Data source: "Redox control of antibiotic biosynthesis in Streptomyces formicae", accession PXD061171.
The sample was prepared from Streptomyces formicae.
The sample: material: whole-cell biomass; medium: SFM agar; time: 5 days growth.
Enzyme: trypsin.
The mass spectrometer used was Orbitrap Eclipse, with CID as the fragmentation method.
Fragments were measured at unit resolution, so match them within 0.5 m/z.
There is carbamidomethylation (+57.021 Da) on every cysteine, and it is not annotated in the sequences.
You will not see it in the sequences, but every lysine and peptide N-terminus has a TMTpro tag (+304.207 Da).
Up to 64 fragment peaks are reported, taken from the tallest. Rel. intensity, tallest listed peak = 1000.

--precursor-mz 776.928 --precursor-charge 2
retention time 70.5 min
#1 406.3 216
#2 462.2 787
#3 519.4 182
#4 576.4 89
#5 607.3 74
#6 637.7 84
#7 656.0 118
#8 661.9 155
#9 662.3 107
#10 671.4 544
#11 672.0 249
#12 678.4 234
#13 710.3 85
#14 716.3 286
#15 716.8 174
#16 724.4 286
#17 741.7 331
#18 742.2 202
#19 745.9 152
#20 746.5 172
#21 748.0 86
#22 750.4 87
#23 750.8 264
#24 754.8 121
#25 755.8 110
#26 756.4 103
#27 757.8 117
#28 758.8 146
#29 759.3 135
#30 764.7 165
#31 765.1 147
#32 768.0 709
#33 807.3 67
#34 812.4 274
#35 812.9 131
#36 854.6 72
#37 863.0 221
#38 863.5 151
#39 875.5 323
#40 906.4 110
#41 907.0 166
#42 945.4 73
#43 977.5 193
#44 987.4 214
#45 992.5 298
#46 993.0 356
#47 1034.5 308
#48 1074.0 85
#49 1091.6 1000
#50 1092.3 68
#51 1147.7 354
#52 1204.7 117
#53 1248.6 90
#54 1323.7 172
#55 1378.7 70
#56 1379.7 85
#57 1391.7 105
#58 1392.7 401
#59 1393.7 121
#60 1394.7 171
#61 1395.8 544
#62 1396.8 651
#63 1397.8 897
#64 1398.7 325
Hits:
  TLGGLETDLSSR	0.99
Calculated monoisotopic mass: 1551.8429 Da
Share of listed intensity explained: 32%
From protein: Fumarate/succinate/L-aspartate dehydrogenase (KY5_1540c, A0A291Q4V1)
Taxon: Streptomyces formicae
Neutral mass: 1551.841 Da
Order not shown by the fragments: G4-L5, T7-D8
Peak annotations: 406.3 = b1; 462.2 = y4; 519.4 = b2; 576.4 = b3; 678.4 = y6; 746.5 = b5; 768.0 = p-H2O 2+; 807.3 = y7; 875.5 = b6; 977.5 = y9; 1034.5 = y10; 1091.6 = b8; 1147.7 = y11; 1204.7 = b9; 1378.7 = b11